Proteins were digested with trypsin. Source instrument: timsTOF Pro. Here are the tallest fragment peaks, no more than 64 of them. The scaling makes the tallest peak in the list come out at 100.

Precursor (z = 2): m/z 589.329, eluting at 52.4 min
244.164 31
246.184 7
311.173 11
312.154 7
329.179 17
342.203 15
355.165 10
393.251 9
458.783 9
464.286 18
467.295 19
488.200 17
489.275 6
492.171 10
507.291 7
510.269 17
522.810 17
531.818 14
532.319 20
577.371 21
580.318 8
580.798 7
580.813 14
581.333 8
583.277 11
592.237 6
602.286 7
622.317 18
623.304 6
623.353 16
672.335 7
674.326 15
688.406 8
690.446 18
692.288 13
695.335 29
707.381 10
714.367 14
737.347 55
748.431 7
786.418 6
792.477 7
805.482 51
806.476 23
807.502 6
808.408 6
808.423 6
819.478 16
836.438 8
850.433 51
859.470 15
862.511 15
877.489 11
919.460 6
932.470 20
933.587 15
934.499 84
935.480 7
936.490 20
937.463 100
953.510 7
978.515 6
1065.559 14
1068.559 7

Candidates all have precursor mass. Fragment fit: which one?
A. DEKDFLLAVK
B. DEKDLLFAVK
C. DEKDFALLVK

B, namely DEKDLLFAVK. Compare the matched b and y ions: 8 for A, 11 for B and 8 for C.

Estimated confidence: 0.99
Ion assignments: 246.184: y2; 342.203: internal-DLL; 355.165: b3-H2O; 458.783: y8-NH3^2; 464.286: y4; 467.295: y8^2; 488.200: b4; 522.810: y9-H2O^2; 531.818: y9^2; 577.371: y5; 580.318: p-H2O^2; 580.813: p-NH3^2; 583.277: b5-H2O; 690.446: y6; 714.367: b6; 805.482: y7; 932.470: b8; 933.587: y8